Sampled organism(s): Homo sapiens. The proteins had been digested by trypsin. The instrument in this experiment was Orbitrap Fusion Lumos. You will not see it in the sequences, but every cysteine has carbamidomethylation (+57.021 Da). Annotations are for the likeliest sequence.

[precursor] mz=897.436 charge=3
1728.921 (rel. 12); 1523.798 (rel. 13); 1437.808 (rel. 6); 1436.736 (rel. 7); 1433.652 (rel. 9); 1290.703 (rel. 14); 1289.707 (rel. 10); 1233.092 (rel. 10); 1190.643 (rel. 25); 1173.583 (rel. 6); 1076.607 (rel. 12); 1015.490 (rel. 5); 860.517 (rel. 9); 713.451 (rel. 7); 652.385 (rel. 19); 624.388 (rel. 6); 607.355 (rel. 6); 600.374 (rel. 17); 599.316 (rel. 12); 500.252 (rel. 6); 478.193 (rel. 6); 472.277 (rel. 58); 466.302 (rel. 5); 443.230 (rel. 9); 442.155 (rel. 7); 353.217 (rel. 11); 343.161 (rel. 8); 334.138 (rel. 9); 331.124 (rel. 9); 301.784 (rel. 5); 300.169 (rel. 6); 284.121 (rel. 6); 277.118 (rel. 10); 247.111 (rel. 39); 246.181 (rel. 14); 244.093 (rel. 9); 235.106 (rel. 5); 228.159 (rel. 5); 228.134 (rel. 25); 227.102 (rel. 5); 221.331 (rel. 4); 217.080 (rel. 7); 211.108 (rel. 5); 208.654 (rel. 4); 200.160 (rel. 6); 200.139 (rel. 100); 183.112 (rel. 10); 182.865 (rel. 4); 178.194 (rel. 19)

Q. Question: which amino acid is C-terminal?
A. Lysine, written K.

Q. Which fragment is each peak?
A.
246.181 y2 +VK
472.277 y4 +PE
600.374 y5 +K
713.451 y6 +L
860.517 y7 +F
1076.607 y9 +SE
1190.643 y10 +N
1289.707 y11 +V
1523.798 y13 +SF
228.134 b2 +NI
343.161 b3 +D
211.108 b2-NH3
200.139 a2
217.080 internal SE
227.102 internal PE
235.106 internal FS
244.093 internal DQ
277.118 internal EF
331.124 internal DQS
334.138 internal FEG
478.193 internal NSEF
1290.703 y11 isotope

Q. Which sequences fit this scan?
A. NIDQSEFEGFSFVNSEFLKPEVK
Probability: 0.99

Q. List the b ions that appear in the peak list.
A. b2 and b3.

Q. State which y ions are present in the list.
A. y2, y4, y5, y6, y7, y9, y10, y11 and y13.

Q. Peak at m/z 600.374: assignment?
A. The peak at m/z 600.374 is y5: the last 5 residues (KPEVK), charge 1+.

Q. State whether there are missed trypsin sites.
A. None were missed.